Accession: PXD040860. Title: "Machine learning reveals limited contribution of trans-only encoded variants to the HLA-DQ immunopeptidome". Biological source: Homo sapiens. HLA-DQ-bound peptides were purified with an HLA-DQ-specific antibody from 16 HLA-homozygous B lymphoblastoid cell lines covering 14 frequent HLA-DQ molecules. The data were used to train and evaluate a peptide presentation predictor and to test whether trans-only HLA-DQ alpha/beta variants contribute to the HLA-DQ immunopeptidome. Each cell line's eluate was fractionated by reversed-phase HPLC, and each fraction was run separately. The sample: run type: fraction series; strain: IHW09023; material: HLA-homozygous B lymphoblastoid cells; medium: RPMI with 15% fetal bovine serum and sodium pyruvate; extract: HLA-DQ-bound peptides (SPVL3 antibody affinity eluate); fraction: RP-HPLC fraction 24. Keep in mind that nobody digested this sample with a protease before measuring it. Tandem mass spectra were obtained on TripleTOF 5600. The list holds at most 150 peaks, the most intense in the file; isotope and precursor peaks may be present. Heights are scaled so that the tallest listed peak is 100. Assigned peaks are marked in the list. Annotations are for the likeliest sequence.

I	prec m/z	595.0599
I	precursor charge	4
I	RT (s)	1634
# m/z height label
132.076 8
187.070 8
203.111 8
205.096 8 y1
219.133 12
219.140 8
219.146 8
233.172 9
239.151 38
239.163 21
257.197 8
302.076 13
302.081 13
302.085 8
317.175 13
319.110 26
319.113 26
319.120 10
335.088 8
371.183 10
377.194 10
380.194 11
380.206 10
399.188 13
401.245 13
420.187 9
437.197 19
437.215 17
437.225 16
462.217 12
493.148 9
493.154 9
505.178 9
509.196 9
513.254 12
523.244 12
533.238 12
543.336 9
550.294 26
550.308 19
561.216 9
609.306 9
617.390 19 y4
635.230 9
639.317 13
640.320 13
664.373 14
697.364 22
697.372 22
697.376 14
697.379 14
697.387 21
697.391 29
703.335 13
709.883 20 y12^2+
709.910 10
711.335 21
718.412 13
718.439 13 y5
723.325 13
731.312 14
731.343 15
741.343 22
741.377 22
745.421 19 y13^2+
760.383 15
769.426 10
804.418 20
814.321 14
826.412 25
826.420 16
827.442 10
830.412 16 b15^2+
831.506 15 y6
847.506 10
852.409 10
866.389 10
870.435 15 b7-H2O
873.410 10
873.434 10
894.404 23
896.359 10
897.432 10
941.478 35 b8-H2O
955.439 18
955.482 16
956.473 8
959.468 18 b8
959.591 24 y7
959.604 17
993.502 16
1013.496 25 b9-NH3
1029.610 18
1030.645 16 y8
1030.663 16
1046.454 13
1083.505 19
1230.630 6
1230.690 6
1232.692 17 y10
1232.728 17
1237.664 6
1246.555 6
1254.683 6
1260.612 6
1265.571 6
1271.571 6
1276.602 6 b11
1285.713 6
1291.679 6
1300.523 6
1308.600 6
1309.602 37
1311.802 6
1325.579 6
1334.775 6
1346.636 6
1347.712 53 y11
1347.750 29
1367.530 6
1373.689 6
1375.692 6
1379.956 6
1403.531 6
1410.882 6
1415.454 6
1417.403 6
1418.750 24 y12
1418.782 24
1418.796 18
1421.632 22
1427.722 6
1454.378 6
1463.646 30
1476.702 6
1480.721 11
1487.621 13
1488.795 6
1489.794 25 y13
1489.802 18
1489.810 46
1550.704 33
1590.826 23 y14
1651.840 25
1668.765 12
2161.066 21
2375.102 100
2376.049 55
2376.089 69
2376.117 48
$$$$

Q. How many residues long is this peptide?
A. Length: 20 residues.

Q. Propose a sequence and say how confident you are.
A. EDLRSWTAADMAAQITKRKW 99%

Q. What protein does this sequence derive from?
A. HLA class I histocompatibility antigen, A alpha chain (HLA-A, P04439), residues 152 to 171; number of other genes with the same peptide: 1.

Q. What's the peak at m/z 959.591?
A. m/z 959.591 is assigned as y7, that is, the last 7 residues (QITKRKW), charge 1+.

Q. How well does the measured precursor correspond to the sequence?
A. The expected m/z is 595.0575, making the error +4.1 ppm.